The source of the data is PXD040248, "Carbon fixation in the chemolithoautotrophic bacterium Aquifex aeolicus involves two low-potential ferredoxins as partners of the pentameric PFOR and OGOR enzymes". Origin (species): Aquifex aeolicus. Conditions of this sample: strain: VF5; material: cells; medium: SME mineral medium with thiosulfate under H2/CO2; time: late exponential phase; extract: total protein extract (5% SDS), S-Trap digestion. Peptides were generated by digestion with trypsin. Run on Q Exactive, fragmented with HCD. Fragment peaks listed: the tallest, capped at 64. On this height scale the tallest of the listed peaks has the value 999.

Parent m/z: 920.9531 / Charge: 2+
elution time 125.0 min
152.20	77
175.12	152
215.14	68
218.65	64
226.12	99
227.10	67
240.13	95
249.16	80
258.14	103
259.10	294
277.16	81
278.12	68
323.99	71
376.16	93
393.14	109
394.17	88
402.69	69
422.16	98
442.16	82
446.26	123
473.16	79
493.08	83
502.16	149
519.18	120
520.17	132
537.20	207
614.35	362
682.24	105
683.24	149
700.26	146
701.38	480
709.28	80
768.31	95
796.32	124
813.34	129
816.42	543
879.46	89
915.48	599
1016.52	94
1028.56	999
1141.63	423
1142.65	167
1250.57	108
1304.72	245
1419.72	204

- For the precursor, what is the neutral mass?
  1839.892 Da = 2 × (m/z − 1.00728).

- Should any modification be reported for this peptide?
  No, nothing to report.

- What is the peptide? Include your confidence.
  SGNYDYILVDSPAGIEK
Chance of being right: 0.99

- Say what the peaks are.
  226.12 = internal PAG, 249.16 = internal YI-CO, 258.14 = y2-H2O, 259.10 = b3, 277.16 = internal YI, 278.12 = internal NY, 393.14 = internal NYD, 394.17 = a4, 422.16 = b4, 446.26 = y4, 519.18 = b5-H2O, 520.17 = b5-NH3, 537.20 = b5, 614.35 = y6, 682.24 = b6-H2O, 683.24 = b6-NH3, 700.26 = b6, 701.38 = y7, 796.32 = b7-NH3, 813.34 = b7, 816.42 = y8, 915.48 = y9, 1028.56 = y10, 1141.63 = y11, 1304.72 = y12, 1419.72 = y13

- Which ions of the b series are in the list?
  b3, b4, b5, b6 and b7.

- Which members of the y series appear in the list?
  y4, y6, y7, y8, y9, y10, y11, y12 and y13.

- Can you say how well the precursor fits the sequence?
  The computed m/z is 920.9518; the error is therefore +1.4 ppm.

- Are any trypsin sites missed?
  No site was missed.